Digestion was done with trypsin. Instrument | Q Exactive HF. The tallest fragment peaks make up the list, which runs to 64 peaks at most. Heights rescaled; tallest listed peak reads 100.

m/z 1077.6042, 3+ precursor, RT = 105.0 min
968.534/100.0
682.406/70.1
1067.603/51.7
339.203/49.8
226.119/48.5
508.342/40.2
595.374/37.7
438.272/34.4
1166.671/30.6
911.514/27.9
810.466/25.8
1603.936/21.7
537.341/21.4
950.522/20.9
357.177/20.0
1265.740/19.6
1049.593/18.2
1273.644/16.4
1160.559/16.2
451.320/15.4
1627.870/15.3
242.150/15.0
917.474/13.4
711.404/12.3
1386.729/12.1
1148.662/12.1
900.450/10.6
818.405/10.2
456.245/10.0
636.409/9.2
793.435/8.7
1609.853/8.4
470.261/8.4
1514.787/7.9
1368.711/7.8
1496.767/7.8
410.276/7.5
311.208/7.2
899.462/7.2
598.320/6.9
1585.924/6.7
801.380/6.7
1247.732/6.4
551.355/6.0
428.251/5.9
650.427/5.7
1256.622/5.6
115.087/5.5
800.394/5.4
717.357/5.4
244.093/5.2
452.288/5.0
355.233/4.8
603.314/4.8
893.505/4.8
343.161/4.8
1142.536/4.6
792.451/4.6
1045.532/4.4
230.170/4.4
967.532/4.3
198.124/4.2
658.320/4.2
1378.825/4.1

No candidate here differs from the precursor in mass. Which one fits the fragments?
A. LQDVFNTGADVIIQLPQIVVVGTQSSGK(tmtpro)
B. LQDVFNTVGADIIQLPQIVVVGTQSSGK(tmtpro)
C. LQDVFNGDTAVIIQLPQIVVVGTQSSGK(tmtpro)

Answer: B, LQDVFNTVGADIIQLPQIVVVGTQSSGK(tmtpro). The counts of b and y ions that match are 23 for A, 25 for B and 22 for C.

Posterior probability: 0.99
Fragment assignments: 198.12 = internal PQ-CO; 226.12 = internal PQ; 242.15 = b2+; 244.09 = internal QD; 339.20 = internal QLP; 343.16 = internal QDV; 355.23 = internal IIQ; 357.18 = b3+; 428.25 = a4+; 438.27 = internal PQIV; 451.32 = y1+; 452.29 = internal IQLP; 456.25 = b4+; 470.26 = internal DIIQ; 508.34 = y2+; 537.34 = internal PQIVV; 595.37 = y3+; 603.31 = b5+; 636.41 = internal PQIVVV; 682.41 = y4+; 717.36 = b6+; 792.45 = y5-H2O+; 793.44 = y5-NH3+; 800.39 = b7-H2O+; 801.38 = b7-NH3+; 810.47 = y5+; 818.41 = b7+; 893.51 = y6-H2O+; 899.46 = b8-H2O+; 900.45 = b8-NH3+; 911.51 = y6+; 917.47 = b8+; 950.52 = y7-H2O+; 968.53 = y7+; 1045.53 = b10+; 1049.59 = y8-H2O+; 1067.60 = y8+; 1148.66 = y9-H2O+; 1160.56 = b11+; 1166.67 = y9+; 1247.73 = y10-H2O+; 1256.62 = b12-NH3+; 1265.74 = y10+; 1273.64 = b12+; 1368.71 = b13-H2O+; 1378.83 = y11+; 1386.73 = b13+; 1496.77 = b14-H2O+; 1514.79 = b14+; 1585.92 = y13-H2O+; 1603.94 = y13+; 1609.85 = b15-H2O+; 1627.87 = b15+